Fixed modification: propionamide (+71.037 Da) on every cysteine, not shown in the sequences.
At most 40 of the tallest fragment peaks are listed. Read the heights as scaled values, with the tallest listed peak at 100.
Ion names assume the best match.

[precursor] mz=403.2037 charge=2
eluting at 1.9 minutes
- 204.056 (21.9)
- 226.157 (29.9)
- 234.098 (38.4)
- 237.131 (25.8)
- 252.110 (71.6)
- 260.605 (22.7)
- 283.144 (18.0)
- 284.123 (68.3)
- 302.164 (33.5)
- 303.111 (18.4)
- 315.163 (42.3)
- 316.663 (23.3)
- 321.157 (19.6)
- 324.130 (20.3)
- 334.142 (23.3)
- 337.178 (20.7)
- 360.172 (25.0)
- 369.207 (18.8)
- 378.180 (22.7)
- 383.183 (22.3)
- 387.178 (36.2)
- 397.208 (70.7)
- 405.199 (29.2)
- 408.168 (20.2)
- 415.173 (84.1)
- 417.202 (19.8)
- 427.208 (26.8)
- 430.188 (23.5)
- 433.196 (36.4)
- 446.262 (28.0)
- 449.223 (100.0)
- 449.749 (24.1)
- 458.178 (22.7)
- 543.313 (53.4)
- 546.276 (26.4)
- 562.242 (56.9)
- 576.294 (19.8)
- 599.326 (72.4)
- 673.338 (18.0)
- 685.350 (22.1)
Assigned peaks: 415.17 -> b4; 252.11 -> b3; 562.24 -> b5; 234.10 -> b3-H2O; 387.18 -> a4; 226.16 -> y2-H2O
Top hit: GGHYFPK
Probability correct: 80%
Close rivals: -

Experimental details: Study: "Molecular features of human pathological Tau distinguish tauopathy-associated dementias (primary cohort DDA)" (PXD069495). Sample organism: Homo sapiens. Recorded for this sample: material: cerebral cortex; clinical group: Alzheimer disease; extract: sarkosyl-insoluble fraction. For digestion, trypsin was used. Run on timsTOF Pro.